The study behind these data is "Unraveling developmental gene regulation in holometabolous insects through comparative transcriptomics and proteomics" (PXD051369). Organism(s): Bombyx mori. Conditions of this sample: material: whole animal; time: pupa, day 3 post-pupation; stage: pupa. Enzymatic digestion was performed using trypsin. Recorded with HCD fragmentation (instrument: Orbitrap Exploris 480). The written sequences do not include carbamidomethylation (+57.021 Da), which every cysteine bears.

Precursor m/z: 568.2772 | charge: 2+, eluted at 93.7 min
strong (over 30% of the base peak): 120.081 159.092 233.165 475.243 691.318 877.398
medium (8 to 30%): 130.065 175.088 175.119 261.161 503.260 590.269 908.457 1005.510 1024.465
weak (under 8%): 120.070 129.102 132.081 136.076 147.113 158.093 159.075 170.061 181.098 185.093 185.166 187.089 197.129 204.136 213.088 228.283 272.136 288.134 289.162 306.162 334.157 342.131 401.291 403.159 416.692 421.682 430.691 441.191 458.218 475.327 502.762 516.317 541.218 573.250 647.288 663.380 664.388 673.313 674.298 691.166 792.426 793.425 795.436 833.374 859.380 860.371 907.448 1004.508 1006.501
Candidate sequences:
- MPDEFDILR (99%)
Theoretical neutral mass: 1134.5379 Da; Bond coverage: 7 of 8; Taxon: Bombyx mori; Order taken from the database: none
Fragment matches: 120.081 imm. F | 158.093 y1-NH3 | 175.119 y1 | 401.291 y3 | 502.762 y8^2 | 516.317 y4 | 663.380 y5 | 792.426 y6 | 907.448 y7 | 1004.508 y8